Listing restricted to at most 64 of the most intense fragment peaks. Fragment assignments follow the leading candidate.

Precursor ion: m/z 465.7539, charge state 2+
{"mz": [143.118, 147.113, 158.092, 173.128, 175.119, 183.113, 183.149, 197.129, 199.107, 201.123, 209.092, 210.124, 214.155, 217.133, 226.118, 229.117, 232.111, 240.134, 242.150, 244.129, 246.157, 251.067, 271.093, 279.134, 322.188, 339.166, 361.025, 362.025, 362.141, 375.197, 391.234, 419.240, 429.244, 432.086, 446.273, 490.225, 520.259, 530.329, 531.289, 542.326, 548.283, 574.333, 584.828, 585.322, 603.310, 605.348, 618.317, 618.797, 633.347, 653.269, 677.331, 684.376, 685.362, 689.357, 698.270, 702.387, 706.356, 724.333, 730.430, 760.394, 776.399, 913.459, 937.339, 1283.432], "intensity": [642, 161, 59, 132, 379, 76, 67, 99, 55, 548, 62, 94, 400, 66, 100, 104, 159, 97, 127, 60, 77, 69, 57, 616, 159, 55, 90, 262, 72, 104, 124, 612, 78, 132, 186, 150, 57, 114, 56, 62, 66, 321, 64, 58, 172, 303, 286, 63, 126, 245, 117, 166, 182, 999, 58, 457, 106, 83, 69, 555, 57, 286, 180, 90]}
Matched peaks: 689.357 y7; 143.118 a2; 760.394 y8; 214.155 a3; 175.119 y1; 618.317 y6; 685.362 b8; 242.150 b3; 375.197 y3; 226.118 internal-AAT-H2O; 246.157 y2; 244.129 internal-AAT; 158.092 y1-NH3
Peptide matches:
* VAAAAATEAR, probability 90%
* DLQQSIAR, probability 5%
More than one sequence is compatible with the scan.
PTMs: none; Elemental formula: C38H67N13O14; Monoisotopic mass: 929.4930 Da; Precursor error: +0.2 ppm; Share of listed intensity explained: 34%; Cleavages seen: 6 of 9; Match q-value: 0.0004; Source protein: Attractin (ATRN, O75882); Position in protein: 2-11; Protein's organism: Homo sapiens; Precursor neutral mass: 929.493 Da

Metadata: The analysed material came from Homo sapiens. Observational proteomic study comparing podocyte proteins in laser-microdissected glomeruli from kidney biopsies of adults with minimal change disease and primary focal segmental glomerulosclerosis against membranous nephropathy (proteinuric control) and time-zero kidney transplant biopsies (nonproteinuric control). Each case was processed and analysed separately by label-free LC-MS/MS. Experimental condition: material: kidney glomeruli (laser-microdissected, FFPE biopsy); clinical group: membranous nephropathy. Proteins were digested with trypsin. The instrument was Q Exactive.